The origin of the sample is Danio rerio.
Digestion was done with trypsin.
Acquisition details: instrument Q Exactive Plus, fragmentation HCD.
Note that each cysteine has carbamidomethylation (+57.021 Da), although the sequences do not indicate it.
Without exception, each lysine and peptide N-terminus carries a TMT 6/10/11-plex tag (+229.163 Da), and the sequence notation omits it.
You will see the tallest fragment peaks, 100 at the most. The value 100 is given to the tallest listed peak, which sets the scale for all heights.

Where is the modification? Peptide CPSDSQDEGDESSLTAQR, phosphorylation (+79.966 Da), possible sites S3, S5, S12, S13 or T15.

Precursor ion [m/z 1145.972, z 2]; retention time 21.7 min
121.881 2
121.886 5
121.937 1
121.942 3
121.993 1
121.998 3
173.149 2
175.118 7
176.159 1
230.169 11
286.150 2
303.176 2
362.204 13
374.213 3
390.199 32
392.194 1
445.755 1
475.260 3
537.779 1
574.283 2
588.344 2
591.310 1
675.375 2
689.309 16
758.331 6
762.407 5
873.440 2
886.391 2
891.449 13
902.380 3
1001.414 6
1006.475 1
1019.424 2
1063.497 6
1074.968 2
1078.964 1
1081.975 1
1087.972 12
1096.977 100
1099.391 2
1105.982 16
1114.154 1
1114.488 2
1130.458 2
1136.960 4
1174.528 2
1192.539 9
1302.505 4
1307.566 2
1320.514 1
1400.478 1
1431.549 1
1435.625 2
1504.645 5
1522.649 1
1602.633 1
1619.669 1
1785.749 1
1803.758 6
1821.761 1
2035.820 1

Answer: S5 (CPSDS[+79.9663]QDEGDESSLTAQR). b3 at 574.283, b4 at 689.309 and y14 at 1602.633 will fit S5 but will not fit S3. Fits S5, not S12: y8 at 891.449, y10 at 1063.497 and y11 at 1192.539. There is a fit between y8 at 891.449, y10 at 1063.497 and y11 at 1192.539 and S5, and none between y8 at 891.449, y10 at 1063.497 and y11 at 1192.539 and S13.

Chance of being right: 0.99
Assigned peaks:
| m/z | ion |
|---|---|
| 1096.977 | precursor-H3PO4 2+ |
| 390.199 | b1 |
| 689.309 | b4 |
| 891.449 | y8 |
| 362.204 | a1 |
| 230.169 | cleaved tag |
| 1192.539 | y11 |
| 175.118 | y1 |
| 1001.414 | b7-H3PO4 |
| 1803.758 | y17-H3PO4 |
| 758.331 | b5-H3PO4 |
| 1063.497 | y10 |
| 1504.645 | y14-H3PO4 |
| 762.407 | y7 |
| 1136.960 | precursor-H2O 2+ |
| 1302.505 | b10-H3PO4 |
| 475.260 | y4 |
| 902.380 | y17-H3PO4 2+ |
| 374.213 | y3 |
| 1307.566 | y12 |
| 1174.528 | y11-H2O |
| 675.375 | y6 |
| 574.283 | b3 |
| 873.440 | y8-H2O |
| 1099.391 | b7 |
| 886.391 | b6-H3PO4 |
| 303.176 | y2 |
| 588.344 | y5 |
| 286.150 | y2-NH3 |
| 1435.625 | y13 |
| 1130.458 | b8-H3PO4 |
| 1602.633 | y14 |
| 1400.478 | b10 |
| 1431.549 | b11-H3PO4 |
| 1006.475 | y9 |
| 1619.669 | y15-H3PO4 |